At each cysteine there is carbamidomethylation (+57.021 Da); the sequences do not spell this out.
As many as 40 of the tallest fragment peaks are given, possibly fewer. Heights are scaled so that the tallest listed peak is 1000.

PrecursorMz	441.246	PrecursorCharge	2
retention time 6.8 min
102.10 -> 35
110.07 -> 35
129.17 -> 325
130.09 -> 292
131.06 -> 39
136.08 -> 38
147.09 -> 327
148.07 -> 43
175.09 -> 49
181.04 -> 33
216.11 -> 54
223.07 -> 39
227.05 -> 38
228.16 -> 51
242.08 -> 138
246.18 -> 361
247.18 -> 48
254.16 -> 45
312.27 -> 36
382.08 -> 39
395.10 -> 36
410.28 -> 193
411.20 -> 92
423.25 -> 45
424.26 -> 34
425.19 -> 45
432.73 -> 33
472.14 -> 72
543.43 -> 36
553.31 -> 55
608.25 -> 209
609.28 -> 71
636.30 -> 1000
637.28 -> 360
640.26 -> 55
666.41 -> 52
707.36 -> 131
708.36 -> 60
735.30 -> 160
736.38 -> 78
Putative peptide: (+27.99)-GRPAPEVK
Estimated confidence: 0.75
Peak assignments:
  636.30 b6
  246.18 y2
  637.28 b6 13C
  147.09 y1
  129.17 y1-H2O
  608.25 a6
  410.28 b4
  735.30 b7
  242.08 b2
  707.36 a7
  736.38 b7 13C
  640.26 y6
  228.16 y2-H2O
  543.43 y5

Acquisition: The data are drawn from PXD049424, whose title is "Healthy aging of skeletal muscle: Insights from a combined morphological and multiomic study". In terms of species, the sample is from Homo sapiens. Experimental condition: material: skeletal muscle biopsy; clinical group: healthy (no neuromuscular disorder); extract: whole tissue protein lysate, tryptic digest. Digestion of the proteins employed trypsin. Instrument used: Orbitrap Fusion Lumos. Fragmentation used: HCD. Fragment m/z values are accurate only to about 0.5.